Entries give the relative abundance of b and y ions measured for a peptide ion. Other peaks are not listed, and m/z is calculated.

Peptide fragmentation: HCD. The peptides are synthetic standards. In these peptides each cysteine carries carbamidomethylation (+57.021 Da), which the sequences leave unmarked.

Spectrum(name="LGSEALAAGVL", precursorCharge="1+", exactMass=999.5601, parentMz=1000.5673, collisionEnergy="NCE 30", peak_mz=np.array([458.225, 642.346, 770.404, 571.309, 713.383, 387.187, 869.473, 258.145, 231.170, 359.229, 132.102, 171.113]), I=np.array([100, 48, 47, 35, 26, 17, 16, 8, 3, 3, 2, 2]), annotation=["b5", "b7", "b9", "b6", "b8", "b4", "b10", "b3", "y2", "y4", "y1", "b2"])

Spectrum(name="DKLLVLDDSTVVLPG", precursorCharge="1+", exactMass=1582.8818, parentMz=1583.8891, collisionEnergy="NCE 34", peak_mz=np.array([569.366, 470.297, 682.450, 1199.652, 912.504, 797.477, 1298.720, 357.213, 1100.583, 999.536]), I=np.array([100, 81, 73, 63, 50, 46, 41, 35, 35, 21]), annotation=["b5", "b4", "b6", "b11", "b8", "b7", "b12", "b3", "b10", "b9"])

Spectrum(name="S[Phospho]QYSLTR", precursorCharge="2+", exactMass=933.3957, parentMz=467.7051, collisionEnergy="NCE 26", peak_mz=np.array([476.283, 639.346, 276.167, 389.251, 175.119, 296.064, 767.405, 320.177, 459.128]), I=np.array([100, 83, 23, 17, 13, 9, 5, 4, 4]), annotation=["y4", "y5", "y2", "y3", "y1", "b2", "y6", "y5^2", "b3"])

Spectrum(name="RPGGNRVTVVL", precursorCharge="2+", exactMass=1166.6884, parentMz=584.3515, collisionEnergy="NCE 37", peak_mz=np.array([1011.595, 518.804, 231.170, 469.270, 319.678, 914.542, 132.102, 419.736, 506.301, 482.247, 254.161, 369.212, 737.417]), I=np.array([100, 30, 24, 21, 20, 16, 15, 13, 8, 7, 5, 4, 4]), annotation=["y10", "b10^2", "y2", "b9^2", "b6^2", "y9", "y1", "b8^2", "y10^2", "b5", "b2", "b7^2", "b7"])

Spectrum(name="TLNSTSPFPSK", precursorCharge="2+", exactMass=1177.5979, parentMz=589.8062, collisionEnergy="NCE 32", peak_mz=np.array([964.473, 331.198, 215.139, 575.319, 850.430, 662.351, 763.398, 234.145, 329.182, 147.113, 478.266, 416.214, 1077.557]), I=np.array([100, 73, 46, 42, 34, 26, 22, 8, 7, 6, 6, 3, 1]), annotation=["y9", "y3", "b2", "y5", "y8", "y6", "y7", "y2", "b3", "y1", "y4", "b4", "y10"])

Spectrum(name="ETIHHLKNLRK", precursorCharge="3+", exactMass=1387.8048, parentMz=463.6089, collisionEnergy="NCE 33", peak_mz=np.array([523.323, 530.341, 454.793, 658.436, 771.520, 908.579, 579.865, 416.298, 630.388, 329.722, 621.857, 386.264, 231.098, 147.113, 265.674, 303.214, 481.241, 618.299, 1045.638]), I=np.array([100, 100, 88, 49, 41, 28, 24, 20, 18, 16, 14, 13, 7, 6, 6, 5, 5, 5, 1]), annotation=["y8^2", "y4", "y7^2", "y5", "y6", "y7", "y9^2", "y3", "y10^2", "y5^2", "b10^2", "y6^2", "b2", "y1", "y4^2", "y2", "b4", "b5", "y8"])

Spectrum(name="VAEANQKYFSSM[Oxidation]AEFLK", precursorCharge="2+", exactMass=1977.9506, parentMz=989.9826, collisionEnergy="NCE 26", peak_mz=np.array([1075.513, 1238.576, 804.890, 840.409, 904.452, 904.930, 916.930]), I=np.array([100, 100, 50, 50, 50, 50, 50]), annotation=["y9", "y10", "y13^2", "y14^2", "b8", "y15^2", "b16^2"])

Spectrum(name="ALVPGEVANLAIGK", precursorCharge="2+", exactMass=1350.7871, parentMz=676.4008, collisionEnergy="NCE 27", peak_mz=np.array([534.806, 1068.605, 185.128, 584.340, 971.552, 284.197, 686.420, 204.134, 785.488, 317.218, 388.255, 615.382, 914.531]), I=np.array([100, 44, 23, 12, 7, 6, 6, 4, 4, 2, 2, 2, 2]), annotation=["y11^2", "y11", "b2", "y12^2", "y10", "b3", "y7", "y2", "y8", "y3", "y4", "y6", "y9"])

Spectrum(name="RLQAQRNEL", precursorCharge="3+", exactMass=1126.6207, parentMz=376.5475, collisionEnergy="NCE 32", peak_mz=np.array([270.192, 434.249, 398.251, 132.102, 531.289, 498.770, 377.228, 597.347, 730.384, 659.347, 199.629]), I=np.array([100, 76, 66, 43, 35, 29, 22, 21, 21, 17, 16]), annotation=["b2", "b7^2", "b3", "y1", "y4", "b8^2", "b6^2", "b5", "y6", "y5", "b3^2"])

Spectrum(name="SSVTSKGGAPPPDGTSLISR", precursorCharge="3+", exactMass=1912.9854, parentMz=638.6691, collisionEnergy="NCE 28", peak_mz=np.array([570.306, 945.500, 775.394, 521.780, 1042.553, 436.727, 733.420, 820.934, 848.447, 473.254, 872.447, 1139.605, 575.351, 770.410, 870.468, 175.071, 375.187, 485.254, 274.140, 388.201, 488.319, 676.399, 726.894, 175.119, 262.151, 375.235, 704.357]), I=np.array([100, 83, 67, 57, 29, 27, 21, 18, 17, 10, 9, 8, 7, 6, 6, 5, 5, 5, 3, 3, 3, 3, 3, 2, 2, 2, 2]), annotation=["y11^2", "y9", "b9", "y10^2", "y10", "b10^2", "y7", "y17^2", "y8", "y9^2", "b10", "y11", "y5", "y16^2", "y18^2", "b2", "b4", "b11^2", "b3", "b9^2", "y4", "y6", "y15^2", "y1", "y2", "y3", "b8"])

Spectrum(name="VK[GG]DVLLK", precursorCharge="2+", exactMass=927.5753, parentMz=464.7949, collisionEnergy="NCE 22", peak_mz=np.array([587.376, 782.477, 147.113, 669.393, 829.514, 260.197, 415.261, 472.349, 457.241, 342.214, 373.281, 556.309]), I=np.array([100, 92, 88, 57, 50, 42, 31, 28, 24, 23, 18, 16]), annotation=["y5", "b6", "y1", "b5", "y6", "y2", "y6^2", "y4", "b3", "b2", "y3", "b4"])

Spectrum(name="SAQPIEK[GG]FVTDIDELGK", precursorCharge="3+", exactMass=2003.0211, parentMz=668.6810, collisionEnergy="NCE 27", peak_mz=np.array([859.454, 890.447, 159.076, 287.135, 789.399, 674.372, 989.515, 561.288, 1136.583, 204.134, 754.386, 317.218, 445.727, 689.864, 1015.521, 446.261, 626.314, 810.928, 495.261, 497.272, 868.452, 923.483, 147.113, 384.188, 508.264, 1114.589, 1378.721]), I=np.array([100, 41, 17, 15, 14, 10, 10, 9, 7, 6, 6, 4, 4, 4, 4, 3, 3, 3, 2, 2, 2, 2, 1, 1, 1, 1, 1]), annotation=["y14^2", "y8", "b2", "b3", "y7", "y6", "y9", "y5", "y10", "y2", "y12^2", "y3", "y8^2", "y11^2", "b8", "y4", "b6", "y13^2", "y9^2", "b5", "b7", "y15^2", "y1", "b4", "b8^2", "b9", "y11"])